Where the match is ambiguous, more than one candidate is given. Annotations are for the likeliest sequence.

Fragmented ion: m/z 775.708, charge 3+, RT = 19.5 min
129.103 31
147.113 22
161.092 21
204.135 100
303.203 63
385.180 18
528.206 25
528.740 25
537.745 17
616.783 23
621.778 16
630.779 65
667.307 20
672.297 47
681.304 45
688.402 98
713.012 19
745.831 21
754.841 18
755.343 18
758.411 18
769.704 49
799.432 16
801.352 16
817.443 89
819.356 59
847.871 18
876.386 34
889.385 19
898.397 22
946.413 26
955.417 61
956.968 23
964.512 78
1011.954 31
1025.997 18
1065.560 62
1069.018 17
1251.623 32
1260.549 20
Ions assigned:
* 147.113 = y1 +K
* 204.135 = y2 +G
* 303.203 = y3 +V
* 688.402 = y7
* 817.443 = y8 +E
* 964.512 = y9 +F
* 1065.560 = y10 +T
* 1251.623 = y12 +GE
* 956.968 = y18^2
* 1069.018 = y20^2 +SH
* 713.012 = y20^3
* 528.206 = b5
* 876.386 = b8 +KYG
* 537.745 = b10^2 +PT
* 1260.549 = b12 +GE
* 630.779 = b12^2
* 681.304 = b13^2 +T
* 754.841 = b14^2 +F
* 847.871 = b16^2 +EG
* 898.397 = b17^2 +T
* 955.417 = b18^2 +N
* 1011.954 = b19^2 +I
* 129.103 = y1-H2O
* 799.432 = y8-H2O
* 801.352 = b7-H2O
* 528.740 = b10-H2O^2
* 621.778 = b12-H2O^2
* 672.297 = b13-H2O^2
* 745.831 = b14-H2O^2
* 889.385 = b17-H2O^2
* 946.413 = b18-H2O^2
* 161.092 = a2
* 769.704 = p-H2O^3
* 755.343 = b14^2+i
Best candidate: TSSHDKYGPTGETFEGTNIVGK
Estimated confidence: 99%
Modified residues: none | Monoisotopic mass: 2324.0921 Da | Intensity explained: 89% | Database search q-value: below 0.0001 | Taxon: Methanococcus maripaludis | Order taken from the database: T1-S2, S3-H4, K6-G8, P9-T10, G11-E12

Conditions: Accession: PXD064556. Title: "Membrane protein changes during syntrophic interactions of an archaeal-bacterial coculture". The study covers Nitratidesulfovibrio vulgaris str. Hildenborough and Methanococcus maripaludis S2. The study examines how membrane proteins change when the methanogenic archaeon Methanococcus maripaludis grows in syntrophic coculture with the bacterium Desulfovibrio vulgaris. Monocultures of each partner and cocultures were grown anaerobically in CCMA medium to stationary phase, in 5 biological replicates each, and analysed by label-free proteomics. The peptides come from proteins digested with trypsin. Fragmentation: HCD; instrument: Orbitrap Exploris 480.